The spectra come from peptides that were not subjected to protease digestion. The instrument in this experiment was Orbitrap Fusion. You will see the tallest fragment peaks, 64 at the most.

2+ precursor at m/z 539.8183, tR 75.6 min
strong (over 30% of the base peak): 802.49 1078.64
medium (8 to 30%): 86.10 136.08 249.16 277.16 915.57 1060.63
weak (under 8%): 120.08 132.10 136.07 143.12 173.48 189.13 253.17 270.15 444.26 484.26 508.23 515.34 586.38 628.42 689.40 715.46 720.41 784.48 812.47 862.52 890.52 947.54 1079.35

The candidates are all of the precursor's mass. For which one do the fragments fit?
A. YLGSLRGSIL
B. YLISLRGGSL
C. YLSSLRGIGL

Answer: C

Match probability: 0.99
Fragment matches: y1+ 132.10; y2+ 189.13; y5+ 515.34; y6+ 628.42; y7+ 715.46; y8+ 802.49; y9+ 915.57; b2+ 277.16; b6+ 720.41; b8+ 890.52; b9+ 947.54; y8-H2O+ 784.48; a2+ 249.16; a8+ 862.52; p+ 1078.64; internal SSLR 444.26; imm L/I 86.10; imm Y 136.08